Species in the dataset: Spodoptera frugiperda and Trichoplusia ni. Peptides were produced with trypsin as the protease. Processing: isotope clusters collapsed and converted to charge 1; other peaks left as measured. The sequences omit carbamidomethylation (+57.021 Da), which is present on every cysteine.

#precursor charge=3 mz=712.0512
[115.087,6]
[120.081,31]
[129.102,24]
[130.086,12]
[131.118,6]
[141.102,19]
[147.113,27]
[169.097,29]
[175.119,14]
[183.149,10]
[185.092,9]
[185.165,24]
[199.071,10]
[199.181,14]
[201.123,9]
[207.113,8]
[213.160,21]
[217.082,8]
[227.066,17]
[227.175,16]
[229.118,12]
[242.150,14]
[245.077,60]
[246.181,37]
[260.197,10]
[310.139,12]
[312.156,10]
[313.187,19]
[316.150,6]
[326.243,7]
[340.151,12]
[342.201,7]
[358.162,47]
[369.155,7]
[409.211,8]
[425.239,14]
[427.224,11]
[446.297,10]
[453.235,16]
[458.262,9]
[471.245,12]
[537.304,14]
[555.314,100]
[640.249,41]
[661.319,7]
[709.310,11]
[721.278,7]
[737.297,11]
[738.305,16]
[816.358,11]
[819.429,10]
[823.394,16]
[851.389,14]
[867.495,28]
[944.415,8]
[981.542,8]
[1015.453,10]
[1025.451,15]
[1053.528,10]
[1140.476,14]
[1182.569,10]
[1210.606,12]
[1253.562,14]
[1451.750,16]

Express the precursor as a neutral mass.
The calculation (m/z − 1.00728) × 3 returns 2133.132 Da.

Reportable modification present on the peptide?
No reportable modification.

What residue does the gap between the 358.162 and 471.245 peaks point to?
The two peaks differ by 113.083; this matches leucine or isoleucine (L/I), residue mass 113.084.

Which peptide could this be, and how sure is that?
EDLILVLQNDNPSKPPDVK, probability 99%

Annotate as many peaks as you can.
147.11 (y1) | 246.18 (y2) | 458.26 (y4) | 555.31 (y5) | 867.50 (y8) | 981.54 (y9) | 1210.61 (y11) | 245.08 (b2) | 358.16 (b3) | 471.25 (b4) | 1451.75 (b13) | 129.10 (y1-H2O) | 130.09 (y1-NH3) | 537.30 (y5-H2O) | 661.32 (y12-NH3²⁺) | 227.07 (b2-H2O) | 340.15 (b3-H2O) | 453.24 (b4-H2O) | 217.08 (a2) | 185.09 (int(PS)) | 185.17 (int(LV-CO)) | 199.18 (int(LI-CO)) | 201.12 (int(DL-CO)) | 213.16 (int(LV)) | 227.18 (int(LI)) | 229.12 (int(DL)) | 242.15 (int(LQ)) | 310.14 (int(PPD)) | 312.16 (int(PDV)) | 313.19 (int(PSK)) | 326.24 (int(ILV)) | 342.20 (int(DLI)) | 409.21 (int(PPDV)) | 427.22 (int(NPSK))

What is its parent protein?
tRNA (cytosine(34)-C(5))-methyltransferase (LOC118277603, A0A9R0DS07, Spodoptera frugiperda), residues 602 to 620 (not unique: other genes encoding it, 1).